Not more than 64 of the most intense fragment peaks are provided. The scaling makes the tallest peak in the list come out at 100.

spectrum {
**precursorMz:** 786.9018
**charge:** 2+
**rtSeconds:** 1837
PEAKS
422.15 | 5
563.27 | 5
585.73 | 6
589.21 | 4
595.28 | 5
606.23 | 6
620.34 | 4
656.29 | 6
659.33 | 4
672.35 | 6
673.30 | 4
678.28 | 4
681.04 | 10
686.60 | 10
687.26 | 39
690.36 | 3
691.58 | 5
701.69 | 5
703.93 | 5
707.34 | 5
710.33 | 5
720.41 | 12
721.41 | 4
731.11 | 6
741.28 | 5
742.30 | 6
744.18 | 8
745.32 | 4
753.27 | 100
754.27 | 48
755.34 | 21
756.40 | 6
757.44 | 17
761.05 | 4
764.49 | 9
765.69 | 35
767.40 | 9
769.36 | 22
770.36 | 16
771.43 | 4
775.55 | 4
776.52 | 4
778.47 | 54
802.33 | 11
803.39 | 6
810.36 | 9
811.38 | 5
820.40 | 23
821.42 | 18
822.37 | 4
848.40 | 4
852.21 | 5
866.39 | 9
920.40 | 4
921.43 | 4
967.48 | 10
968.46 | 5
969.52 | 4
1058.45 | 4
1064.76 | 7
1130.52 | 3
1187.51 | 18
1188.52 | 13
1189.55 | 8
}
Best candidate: SIK(cam)GYTLPPHC(cam)SR (medium, 80%); (cam)-SIKGYTLPPHC(cam)SR (very low, 10%)
From protein: Creatine kinase M-type (Ckm, P07310); Residues: 136-148; Taxon: Mus musculus; Precursor neutral mass: 1571.789 Da
Assignments (best match): 753.27 [y6], 754.27 [y6 M+1], 687.26 [y11 2+], 820.40 [b7], 1187.51 [y10], 1188.52 [y10 M+1], 802.33 [b7-H2O], 967.48 [y8], 866.39 [y7], 606.23 [b5], 656.29 [y5], 968.46 [y8 M+1], 707.34 [b6], 422.15 [y3], 848.40 [y7-H2O], 589.21 [b5-NH3], 1130.52 [y9], 690.36 [b6-NH3]

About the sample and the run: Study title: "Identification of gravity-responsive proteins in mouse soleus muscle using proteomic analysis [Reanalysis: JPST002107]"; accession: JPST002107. Origin (species): Mus musculus. Experimental condition: strain: C57BL/6J; material: soleus muscle; treatment: hypergravity. Proteins were subjected to digestion with trypsin. Measurements were performed with LTQ Orbitrap Elite as the instrument. Expect fragment mass errors of up to 0.5 m/z.